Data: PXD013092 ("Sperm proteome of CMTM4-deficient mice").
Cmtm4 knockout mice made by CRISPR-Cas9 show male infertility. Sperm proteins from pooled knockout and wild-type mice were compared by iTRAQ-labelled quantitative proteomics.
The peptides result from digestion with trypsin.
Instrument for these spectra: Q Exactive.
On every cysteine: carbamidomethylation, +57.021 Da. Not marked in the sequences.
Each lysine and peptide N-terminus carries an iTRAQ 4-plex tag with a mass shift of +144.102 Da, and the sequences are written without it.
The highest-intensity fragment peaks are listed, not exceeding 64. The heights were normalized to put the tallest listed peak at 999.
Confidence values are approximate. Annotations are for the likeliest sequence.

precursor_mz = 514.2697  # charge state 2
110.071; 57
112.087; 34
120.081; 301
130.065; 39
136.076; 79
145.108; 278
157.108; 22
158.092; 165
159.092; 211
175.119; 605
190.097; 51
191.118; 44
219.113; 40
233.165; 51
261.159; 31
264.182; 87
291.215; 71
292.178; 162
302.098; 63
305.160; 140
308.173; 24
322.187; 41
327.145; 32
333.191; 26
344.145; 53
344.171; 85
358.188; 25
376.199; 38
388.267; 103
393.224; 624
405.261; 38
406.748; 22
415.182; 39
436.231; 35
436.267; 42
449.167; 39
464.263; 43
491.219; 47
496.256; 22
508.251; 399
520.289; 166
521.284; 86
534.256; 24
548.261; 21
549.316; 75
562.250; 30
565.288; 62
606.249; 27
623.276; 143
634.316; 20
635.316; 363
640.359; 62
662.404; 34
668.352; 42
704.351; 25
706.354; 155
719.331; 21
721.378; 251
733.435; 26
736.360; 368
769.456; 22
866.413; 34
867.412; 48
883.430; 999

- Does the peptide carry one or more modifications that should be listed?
  Modifications to report: none.

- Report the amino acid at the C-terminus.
  R (arginine).

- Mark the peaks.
  m/z 175.119: y1 +R
m/z 322.187: y2 +F
m/z 393.224: y3 +A
m/z 508.251: y4 +D
m/z 623.276: y5 +D
m/z 736.360: y6 +L
m/z 292.178: b1 +F
m/z 405.261: b2 +L
m/z 520.289: b3 +D
m/z 635.316: b4 +D
m/z 706.354: b5 +A
m/z 157.108: y1-H2O
m/z 158.092: y1-NH3
m/z 305.160: y2-NH3
m/z 376.199: y3-NH3
m/z 606.249: y5-NH3
m/z 719.331: y6-NH3
m/z 264.182: a1
m/z 191.118: int AF-CO
m/z 219.113: int AF
m/z 302.098: int DDA
m/z 344.145: int LDD
m/z 415.182: int LDDA
m/z 449.167: int DDAF
m/z 112.087: imm R-NH3
m/z 120.081: imm F
m/z 145.108: intact tag

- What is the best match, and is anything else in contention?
  FLDDAFR (confidence 0.99)

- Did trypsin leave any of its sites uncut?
  None present.

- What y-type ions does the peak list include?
  y1, y2, y3, y4, y5 and y6.

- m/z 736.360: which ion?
  m/z 736.360 corresponds to y6, i.e. the last 6 residues (LDDAFR), charge 1+.

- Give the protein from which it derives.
  Cytoplasmic dynein 1 heavy chain 1 (Dync1h1, Q9JHU4), residues 3612 to 3618; number of other genes with the same peptide: 1.